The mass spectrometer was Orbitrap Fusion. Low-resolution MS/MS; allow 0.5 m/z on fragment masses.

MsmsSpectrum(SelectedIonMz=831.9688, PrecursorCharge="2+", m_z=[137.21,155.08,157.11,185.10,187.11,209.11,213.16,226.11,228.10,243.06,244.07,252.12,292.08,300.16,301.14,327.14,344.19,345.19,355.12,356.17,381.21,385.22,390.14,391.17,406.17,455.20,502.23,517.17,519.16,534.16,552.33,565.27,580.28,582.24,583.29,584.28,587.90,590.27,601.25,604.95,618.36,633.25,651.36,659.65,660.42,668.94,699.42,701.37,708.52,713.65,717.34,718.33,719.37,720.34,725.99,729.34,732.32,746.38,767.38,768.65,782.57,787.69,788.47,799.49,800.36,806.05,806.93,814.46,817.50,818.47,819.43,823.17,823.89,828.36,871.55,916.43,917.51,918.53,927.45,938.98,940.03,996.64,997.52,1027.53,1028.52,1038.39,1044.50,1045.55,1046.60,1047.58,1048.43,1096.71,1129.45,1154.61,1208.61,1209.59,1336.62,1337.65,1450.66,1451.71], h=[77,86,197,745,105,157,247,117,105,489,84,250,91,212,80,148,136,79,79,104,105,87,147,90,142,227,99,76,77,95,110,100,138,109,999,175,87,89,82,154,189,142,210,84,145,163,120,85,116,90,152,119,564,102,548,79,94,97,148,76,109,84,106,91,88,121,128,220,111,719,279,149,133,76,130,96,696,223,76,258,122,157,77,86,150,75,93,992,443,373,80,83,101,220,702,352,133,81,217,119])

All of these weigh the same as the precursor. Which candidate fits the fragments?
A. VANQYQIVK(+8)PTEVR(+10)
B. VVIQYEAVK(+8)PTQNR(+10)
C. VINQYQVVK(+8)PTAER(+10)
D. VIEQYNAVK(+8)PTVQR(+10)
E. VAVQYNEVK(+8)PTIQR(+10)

Answer: C, VINQYQVVK(+8)PTAER(+10).

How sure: 99%
Interpreted peaks: [(185.10, "y1+ or a2+"), (213.16, "b2+"), (327.14, "b3+"), (385.22, "y3+"), (455.20, "b4+"), (565.27, "y5-H2O+"), (583.29, "y5+"), (584.28, "y5+ M+1"), (590.27, "a5+"), (601.25, "b5-NH3+"), (604.95, "y10++"), (618.36, "b5+"), (668.94, "y11++"), (701.37, "y6-H2O+"), (719.37, "y6+"), (720.34, "y6+ M+1"), (725.99, "y12++"), (729.34, "b6-NH3+"), (746.38, "b6+"), (782.57, "y13++"), (818.47, "y7+"), (819.43, "y7+ M+1"), (823.17, "parent-H2O++"), (828.36, "b7-NH3+"), (917.51, "y8+"), (918.53, "y8+ M+1"), (927.45, "b8-NH3+"), (1027.53, "y9-H2O+"), (1028.52, "y9-NH3+"), (1045.55, "y9+"), (1046.60, "y9+ M+1"), (1208.61, "y10+"), (1209.59, "y10+ M+1"), (1336.62, "y11+"), (1337.65, "y11+ M+1"), (1450.66, "y12+"), (1451.71, "y12+ M+1")]